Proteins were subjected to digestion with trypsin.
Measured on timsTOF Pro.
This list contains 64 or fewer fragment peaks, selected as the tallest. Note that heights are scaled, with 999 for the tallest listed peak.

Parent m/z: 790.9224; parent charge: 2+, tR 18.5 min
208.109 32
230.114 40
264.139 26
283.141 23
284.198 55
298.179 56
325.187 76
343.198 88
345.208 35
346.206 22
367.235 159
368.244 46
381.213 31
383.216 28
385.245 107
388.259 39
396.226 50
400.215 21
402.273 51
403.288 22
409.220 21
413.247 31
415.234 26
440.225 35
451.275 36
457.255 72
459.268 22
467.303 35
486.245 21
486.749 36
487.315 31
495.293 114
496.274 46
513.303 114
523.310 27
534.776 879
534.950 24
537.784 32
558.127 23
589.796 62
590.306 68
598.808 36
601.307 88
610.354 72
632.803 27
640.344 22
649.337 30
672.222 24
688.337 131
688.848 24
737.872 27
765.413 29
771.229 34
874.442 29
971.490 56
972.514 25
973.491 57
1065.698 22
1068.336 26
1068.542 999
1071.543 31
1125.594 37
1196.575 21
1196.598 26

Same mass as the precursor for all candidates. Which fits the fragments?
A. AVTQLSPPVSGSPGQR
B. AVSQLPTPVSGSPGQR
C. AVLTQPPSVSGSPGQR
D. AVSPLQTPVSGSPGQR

Option C.

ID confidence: confident
Peaks accounted for:
internal TQ 230.114
internal PGQ 283.141
b3 284.198
internal LTQ-H2O 325.187
internal LTQ 343.198
b4-H2O 367.235
internal PPSV 381.213
b4 385.245
y4-NH3 440.225
y4 457.255
y10++ 486.245
b5-H2O 495.293
b5-NH3 496.274
b5 513.303
y11++ 534.776
y12-H2O++ 589.796
y12++ 598.808
y6 601.307
b6 610.354
y13++ 649.337
y7 688.337
y9 874.442
y10 971.490
y11 1068.542
y12 1196.598